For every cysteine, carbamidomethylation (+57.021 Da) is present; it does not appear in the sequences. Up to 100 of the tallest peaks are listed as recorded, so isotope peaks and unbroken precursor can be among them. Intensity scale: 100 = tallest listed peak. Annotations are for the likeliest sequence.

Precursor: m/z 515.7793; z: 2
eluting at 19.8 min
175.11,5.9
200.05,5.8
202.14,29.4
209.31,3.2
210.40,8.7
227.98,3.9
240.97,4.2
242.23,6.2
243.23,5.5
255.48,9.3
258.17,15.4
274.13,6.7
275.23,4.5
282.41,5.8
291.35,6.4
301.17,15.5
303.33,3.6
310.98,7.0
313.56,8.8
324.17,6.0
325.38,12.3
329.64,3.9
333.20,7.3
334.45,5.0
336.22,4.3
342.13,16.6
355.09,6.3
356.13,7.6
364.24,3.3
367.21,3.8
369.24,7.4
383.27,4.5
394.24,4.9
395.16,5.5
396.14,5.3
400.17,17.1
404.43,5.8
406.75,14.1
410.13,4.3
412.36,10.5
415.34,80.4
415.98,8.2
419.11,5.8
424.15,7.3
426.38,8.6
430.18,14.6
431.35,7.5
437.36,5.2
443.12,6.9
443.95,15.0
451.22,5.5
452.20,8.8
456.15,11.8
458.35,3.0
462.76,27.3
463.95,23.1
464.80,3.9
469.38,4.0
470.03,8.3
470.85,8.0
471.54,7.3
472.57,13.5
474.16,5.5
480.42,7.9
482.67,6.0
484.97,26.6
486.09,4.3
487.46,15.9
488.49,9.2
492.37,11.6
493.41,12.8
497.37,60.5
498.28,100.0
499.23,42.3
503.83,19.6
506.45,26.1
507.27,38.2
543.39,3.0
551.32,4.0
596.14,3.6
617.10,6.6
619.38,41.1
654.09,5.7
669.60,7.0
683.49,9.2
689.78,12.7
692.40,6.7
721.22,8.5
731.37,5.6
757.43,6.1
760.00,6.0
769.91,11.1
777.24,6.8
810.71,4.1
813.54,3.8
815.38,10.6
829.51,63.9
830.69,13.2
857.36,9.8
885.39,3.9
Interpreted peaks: 415.34 [y9^2]; 829.51 [y9]; 619.38 [y7]; 507.27 [precursor-H2O^2]; 202.14 [b2]; 472.57 [y10^2]; 830.69 [y9+i]; 412.36 [b4]; 452.20 [b5-NH3]; 395.16 [b4-NH3]; 451.22 [b5-H2O]; 394.24 [b4-H2O]; 551.32 [b6-NH3]; 469.38 [b5]
Best match: SNPIGVTTGGK [99%]
Mods: none | Intensity explained: 26% | Measured neutral mass: 1029.544 Da

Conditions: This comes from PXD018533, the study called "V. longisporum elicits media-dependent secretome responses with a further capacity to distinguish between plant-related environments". Material from Verticillium longisporum was analysed. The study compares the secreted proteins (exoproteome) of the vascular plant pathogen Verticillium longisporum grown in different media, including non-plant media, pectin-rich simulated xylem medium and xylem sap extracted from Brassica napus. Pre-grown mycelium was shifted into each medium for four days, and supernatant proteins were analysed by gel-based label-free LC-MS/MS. Sample conditions: strain: Vl43; material: culture supernatant (exoproteome); medium: simulated xylem medium; time: 4 days in test medium after 4 days pre-culture. Digestion: trypsin. The measurements used LTQ Orbitrap Velos as the mass spectrometer and CID for fragmentation. Expect fragment mass errors of up to 0.5 m/z.